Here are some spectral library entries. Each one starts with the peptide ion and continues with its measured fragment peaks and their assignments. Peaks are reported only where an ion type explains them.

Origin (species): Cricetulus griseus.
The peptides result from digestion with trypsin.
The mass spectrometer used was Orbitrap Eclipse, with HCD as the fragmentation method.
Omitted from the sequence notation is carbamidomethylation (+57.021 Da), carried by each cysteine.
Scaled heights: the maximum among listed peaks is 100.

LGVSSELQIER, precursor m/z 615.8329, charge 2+
129.102 25 int GV-CO
143.117 9 a2
157.096 7 int GV
159.112 4 int VS-CO
171.113 24 b2
175.119 21 y1
187.107 7 int VS
242.149 3 int LQ
244.129 8 int GVS
270.180 10 b3
304.158 9 y2
339.204 3 b4-H2O
417.242 9 y3
428.733 3 y7-H2O++
545.302 19 y4
606.833 5 precursor-H2O++
607.327 5 precursor-NH3++
658.388 28 y5
686.375 8 b7
769.410 5 y6-H2O
787.426 19 y6
874.457 42 y7
943.472 5 y8-H2O
961.491 100 y8
1060.550 9 y9
1117.582 26 y10
How sure: firm, 99%

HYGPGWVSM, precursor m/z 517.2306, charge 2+
110.071 24 imm H
136.075 12 imm Y
150.058 69 y1
159.092 30 imm W
237.090 100 y2
301.128 14 b2
349.654 9 b6++
512.223 25 b5
698.302 76 b6
769.373 25 a7
797.366 35 b7
How sure: firm, 98%